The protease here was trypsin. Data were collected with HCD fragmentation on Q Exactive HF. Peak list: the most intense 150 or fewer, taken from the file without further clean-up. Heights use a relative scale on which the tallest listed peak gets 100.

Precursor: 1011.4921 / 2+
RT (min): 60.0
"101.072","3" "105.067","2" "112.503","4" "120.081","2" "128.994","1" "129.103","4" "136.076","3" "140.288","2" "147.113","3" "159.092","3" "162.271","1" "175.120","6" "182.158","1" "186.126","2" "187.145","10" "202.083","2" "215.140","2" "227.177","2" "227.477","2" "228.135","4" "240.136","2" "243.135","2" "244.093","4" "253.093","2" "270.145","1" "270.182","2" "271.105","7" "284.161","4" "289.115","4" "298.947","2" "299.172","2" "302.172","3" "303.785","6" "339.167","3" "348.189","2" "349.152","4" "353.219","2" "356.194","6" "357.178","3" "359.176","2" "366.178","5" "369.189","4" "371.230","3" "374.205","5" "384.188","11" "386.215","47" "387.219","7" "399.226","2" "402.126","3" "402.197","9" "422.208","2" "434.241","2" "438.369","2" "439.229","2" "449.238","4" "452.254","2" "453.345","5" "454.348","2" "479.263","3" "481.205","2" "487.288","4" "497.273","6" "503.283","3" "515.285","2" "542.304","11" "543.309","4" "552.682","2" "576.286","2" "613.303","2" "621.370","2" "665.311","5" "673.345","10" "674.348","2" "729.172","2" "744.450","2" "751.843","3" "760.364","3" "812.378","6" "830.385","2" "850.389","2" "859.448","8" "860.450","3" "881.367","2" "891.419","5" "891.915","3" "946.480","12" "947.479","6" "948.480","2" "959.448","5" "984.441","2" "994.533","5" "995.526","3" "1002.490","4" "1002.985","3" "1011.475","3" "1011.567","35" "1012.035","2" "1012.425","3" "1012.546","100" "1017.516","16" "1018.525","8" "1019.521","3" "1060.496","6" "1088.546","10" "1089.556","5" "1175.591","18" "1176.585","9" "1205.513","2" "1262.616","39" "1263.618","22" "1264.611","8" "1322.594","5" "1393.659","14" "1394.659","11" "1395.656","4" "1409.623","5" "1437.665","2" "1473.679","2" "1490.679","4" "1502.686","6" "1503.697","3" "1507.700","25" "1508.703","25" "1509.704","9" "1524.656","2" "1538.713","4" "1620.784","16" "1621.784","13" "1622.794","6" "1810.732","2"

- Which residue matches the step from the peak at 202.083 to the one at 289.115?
  gap=87.032; residue=serine (S); residue mass=87.032

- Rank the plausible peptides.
  #1 GSGSIINMSSAASSVMGVPNR	very high, 99%

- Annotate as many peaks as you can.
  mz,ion
175.120,y1
386.215,y3
542.304,y5
673.345,y6
859.448,y8
946.480,y9
1017.516,y10
1088.546,y11
1175.591,y12
1262.616,y13
1393.659,y14
1507.700,y15
1620.784,y16
202.083,b3
289.115,b4
402.197,b5
515.285,b6
760.364,b8
369.189,y3-NH3
1490.679,y15-NH3
271.105,b4-H2O
384.188,b5-H2O
497.273,b6-H2O
374.205,a5
487.288,a6
1002.490,prec-H2O++
227.177,int(II)
228.135,int(IN)
359.176,int(INM)
371.230,int(GSII)
387.219,y3 13C
543.309,y5 13C
674.348,y6 13C
860.450,y8 13C
947.479,y9 13C
948.480,y9 13C2
1002.985,prec-H2O++ 13C
1018.525,y10 13C
1019.521,y10 13C2
1089.556,y11 13C
1176.585,y12 13C
1263.618,y13 13C
1264.611,y13 13C2
1394.659,y14 13C
1395.656,y14 13C2
1508.703,y15 13C
1509.704,y15 13C2
1621.784,y16 13C
1622.794,y16 13C2

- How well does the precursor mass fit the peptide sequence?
  Against the calculated m/z of 1011.4908, the error is +1.3 ppm.

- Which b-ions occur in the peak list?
  b3, b4, b5, b6 and b8.